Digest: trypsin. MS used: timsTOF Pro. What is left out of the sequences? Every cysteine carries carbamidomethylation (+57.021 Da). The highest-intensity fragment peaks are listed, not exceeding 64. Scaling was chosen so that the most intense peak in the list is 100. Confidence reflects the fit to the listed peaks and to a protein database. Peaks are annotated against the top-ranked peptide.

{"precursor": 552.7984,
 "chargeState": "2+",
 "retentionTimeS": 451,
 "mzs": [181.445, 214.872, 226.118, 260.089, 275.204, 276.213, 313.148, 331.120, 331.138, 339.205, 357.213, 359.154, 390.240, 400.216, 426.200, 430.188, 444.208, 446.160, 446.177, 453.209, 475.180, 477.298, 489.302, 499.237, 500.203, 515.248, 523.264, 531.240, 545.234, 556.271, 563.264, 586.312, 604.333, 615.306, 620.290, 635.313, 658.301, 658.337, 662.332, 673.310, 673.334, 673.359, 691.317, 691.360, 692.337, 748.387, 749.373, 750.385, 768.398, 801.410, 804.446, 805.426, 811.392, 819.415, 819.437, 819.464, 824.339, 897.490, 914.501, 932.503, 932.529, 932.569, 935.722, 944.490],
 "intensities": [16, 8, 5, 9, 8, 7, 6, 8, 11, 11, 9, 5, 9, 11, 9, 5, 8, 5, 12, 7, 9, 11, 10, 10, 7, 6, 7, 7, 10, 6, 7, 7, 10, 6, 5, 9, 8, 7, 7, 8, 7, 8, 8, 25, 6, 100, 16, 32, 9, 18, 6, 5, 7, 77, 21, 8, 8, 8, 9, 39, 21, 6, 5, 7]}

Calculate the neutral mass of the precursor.
1103.582 Da, i.e. (m/z − 1.00728) × 2.

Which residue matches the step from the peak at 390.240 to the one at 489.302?
Delta = 99.062; match: valine (V) (residue mass 99.068).

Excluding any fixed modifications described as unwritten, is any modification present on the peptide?
No reportable modification.

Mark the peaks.
internal GSD (260.089), y2 (275.204), b4-H2O (339.205), b4 (357.213), internal GSDV (359.154), y3 (390.240), y4 (489.302), y5-H2O (586.312), y5 (604.333), y6-H2O (673.359), y6 (691.360), y7 (748.387), y8-H2O (801.410), y8 (819.415), y9-H2O (914.501), y9 (932.503)

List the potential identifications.
TALAGSDVDKK
Certainty: secure